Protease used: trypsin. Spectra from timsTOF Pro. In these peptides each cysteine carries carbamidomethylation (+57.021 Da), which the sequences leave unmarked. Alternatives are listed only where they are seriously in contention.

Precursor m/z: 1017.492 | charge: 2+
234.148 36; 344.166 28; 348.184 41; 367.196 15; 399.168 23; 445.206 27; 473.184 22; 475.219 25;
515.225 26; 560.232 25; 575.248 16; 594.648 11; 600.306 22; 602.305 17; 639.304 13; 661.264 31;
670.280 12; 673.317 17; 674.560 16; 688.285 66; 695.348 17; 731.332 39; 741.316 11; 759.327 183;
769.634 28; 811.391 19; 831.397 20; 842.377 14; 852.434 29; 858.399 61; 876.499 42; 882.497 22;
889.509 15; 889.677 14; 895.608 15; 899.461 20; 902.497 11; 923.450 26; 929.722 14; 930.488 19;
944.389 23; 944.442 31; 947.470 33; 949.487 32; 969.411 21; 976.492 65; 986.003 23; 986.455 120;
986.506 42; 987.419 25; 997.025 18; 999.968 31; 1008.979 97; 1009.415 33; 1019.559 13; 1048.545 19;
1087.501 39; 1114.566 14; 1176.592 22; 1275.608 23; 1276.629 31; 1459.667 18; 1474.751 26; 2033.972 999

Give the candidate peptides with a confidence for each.
SPM(ox)VEQAVQTGSLDNLNSK
Match confidence: 98%

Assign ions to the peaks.
y2 = 234.148, y3 = 348.184, b4-CH4SO = 367.196, b5 = 560.232, b6-H2O = 670.280, y6-NH3 = 673.317, b6 = 688.285, a7 = 731.332, b7-H2O = 741.316, b7 = 759.327, b8 = 858.399, y9 = 947.470, b9-NH3 = 969.411, b9 = 986.455, p-NH3 2+ = 1008.979, y10 = 1048.545, b10 = 1087.501, y11 = 1176.592, b14 = 1459.667, y14 = 1474.751, p = 2033.972

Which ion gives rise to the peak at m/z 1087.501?
Peak at m/z 1087.501, assigned b10: the first 10 residues (SPMVEQAVQT), charge 1+.

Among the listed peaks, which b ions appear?
b5, b6, b7, b8, b9, b10 and b14.

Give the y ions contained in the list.
y2, y3, y9, y10, y11 and y14.

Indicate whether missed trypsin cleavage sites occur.
The peptide contains none.